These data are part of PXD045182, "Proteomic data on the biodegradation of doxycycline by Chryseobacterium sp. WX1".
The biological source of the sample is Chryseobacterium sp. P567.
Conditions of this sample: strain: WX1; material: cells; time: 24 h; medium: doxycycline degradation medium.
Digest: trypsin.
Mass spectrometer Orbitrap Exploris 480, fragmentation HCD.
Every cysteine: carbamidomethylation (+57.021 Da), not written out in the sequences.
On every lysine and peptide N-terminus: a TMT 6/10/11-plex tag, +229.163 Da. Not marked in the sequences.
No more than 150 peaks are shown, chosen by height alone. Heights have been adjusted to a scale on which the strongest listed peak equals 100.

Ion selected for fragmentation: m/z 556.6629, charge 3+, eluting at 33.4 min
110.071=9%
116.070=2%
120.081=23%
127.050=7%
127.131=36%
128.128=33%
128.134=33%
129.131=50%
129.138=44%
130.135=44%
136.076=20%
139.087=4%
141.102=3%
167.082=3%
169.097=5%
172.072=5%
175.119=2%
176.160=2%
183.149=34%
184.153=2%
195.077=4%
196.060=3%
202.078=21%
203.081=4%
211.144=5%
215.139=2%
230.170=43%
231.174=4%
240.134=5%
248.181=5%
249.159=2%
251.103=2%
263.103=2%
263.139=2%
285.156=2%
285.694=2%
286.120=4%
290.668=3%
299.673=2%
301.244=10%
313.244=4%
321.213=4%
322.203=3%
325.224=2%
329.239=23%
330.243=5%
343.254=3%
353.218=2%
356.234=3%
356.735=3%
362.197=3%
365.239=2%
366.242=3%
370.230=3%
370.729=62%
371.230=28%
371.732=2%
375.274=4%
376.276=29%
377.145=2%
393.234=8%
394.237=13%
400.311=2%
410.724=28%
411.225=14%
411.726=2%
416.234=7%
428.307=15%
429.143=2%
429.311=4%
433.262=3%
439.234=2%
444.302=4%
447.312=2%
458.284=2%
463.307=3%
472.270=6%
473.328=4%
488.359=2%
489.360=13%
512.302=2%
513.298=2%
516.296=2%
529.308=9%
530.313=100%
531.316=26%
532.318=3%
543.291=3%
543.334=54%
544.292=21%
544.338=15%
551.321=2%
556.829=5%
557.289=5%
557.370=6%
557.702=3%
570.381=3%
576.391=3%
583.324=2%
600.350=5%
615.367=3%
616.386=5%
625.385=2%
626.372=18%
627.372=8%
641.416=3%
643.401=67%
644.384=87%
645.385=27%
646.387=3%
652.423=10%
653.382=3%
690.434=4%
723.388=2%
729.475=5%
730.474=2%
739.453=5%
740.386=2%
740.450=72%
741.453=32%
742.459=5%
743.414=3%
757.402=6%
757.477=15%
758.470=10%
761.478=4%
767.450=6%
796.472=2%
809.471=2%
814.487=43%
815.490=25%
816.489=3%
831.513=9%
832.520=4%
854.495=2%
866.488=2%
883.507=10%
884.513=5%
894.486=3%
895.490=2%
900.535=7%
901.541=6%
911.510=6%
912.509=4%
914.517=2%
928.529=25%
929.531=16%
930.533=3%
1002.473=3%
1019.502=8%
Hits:
#1 VVDTLGNPID[-18.0106]GK	90%
Molecular formula: C69[13C]8H128N16[15N]2O22
Error: +0.5 ppm
Intensity explained: 71%
Cleavages seen: 10 of 11
Measured neutral mass: 1666.967 Da
Fragment matches:
127.131 reporter ion
128.128 reporter ion
128.134 reporter ion
129.131 reporter ion
129.138 reporter ion
130.135 reporter ion
172.072 int GN
183.149 int PI-28
184.153 int PI-28 isotope
211.144 int PI
215.139 int TL
230.170 intact tag
231.174 intact tag isotope
285.156 int LGN
301.244 a1
322.203 y4^2+
329.239 b1
330.243 b1 isotope
370.729 y5^2+
371.230 y5^2+ isotope
371.732 y5^2+ 2nd isotope
376.276 y1
400.311 a2
428.307 b2
429.311 b2 isotope
512.302 y3-18
530.313 y3
531.316 y3 isotope
532.318 y3 2nd isotope
543.334 b3
544.338 b3 isotope
616.386 a4
625.385 y4-18
626.372 b4-18
627.372 b4-18 isotope
643.401 y4
644.384 b4
645.385 b4 isotope
646.387 b4 2nd isotope
739.453 b5-18
740.450 y5
741.453 y5 isotope
742.459 y5 2nd isotope
796.472 b6-18
814.487 b6
815.490 b6 isotope
816.489 b6 2nd isotope
854.495 y6
894.486 y7-17
895.490 y7-17 isotope
900.535 a7
901.541 a7 isotope
911.510 y7
912.509 y7 isotope
928.529 b7
929.531 b7 isotope
930.533 b7 2nd isotope